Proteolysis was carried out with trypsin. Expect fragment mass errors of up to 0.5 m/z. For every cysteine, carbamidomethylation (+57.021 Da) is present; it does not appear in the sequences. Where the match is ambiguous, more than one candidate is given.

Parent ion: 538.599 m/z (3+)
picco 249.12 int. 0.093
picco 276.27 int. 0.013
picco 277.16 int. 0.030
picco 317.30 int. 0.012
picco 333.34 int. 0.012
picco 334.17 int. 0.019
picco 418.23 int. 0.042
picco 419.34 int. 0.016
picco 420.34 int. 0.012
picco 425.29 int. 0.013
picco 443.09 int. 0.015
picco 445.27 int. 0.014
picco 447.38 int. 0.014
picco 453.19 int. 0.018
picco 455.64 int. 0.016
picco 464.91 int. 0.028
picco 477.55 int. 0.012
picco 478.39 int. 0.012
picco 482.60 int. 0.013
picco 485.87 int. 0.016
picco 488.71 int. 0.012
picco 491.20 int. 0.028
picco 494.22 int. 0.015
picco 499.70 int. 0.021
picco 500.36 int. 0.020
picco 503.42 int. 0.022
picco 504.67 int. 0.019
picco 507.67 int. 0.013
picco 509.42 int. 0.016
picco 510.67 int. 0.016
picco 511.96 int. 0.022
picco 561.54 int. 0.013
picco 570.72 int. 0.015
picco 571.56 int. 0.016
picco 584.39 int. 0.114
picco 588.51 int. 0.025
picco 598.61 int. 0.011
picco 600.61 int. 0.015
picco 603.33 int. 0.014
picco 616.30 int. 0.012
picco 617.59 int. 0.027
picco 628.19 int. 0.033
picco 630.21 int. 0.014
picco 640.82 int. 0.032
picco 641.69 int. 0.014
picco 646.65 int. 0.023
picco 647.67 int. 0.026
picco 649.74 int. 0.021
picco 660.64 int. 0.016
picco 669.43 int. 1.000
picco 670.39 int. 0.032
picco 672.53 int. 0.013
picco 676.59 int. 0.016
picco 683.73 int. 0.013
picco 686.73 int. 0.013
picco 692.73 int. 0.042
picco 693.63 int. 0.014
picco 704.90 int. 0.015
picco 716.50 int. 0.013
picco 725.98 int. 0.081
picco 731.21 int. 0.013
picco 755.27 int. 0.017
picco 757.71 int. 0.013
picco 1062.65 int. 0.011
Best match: YIGIFDEEKNETR (firm, 99%)
PTMs: none
Molecular formula: C71H108N18O25
Calculated mass: 1612.7733 Da
Cleavages seen: 4 of 12
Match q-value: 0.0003
Residues the ladder does not order: F5-R13
Fragment annotation: y9++ at 584.39; y10++ at 640.82; y11++ at 669.43; y12++ at 725.98; b2 at 277.16; a2 at 249.12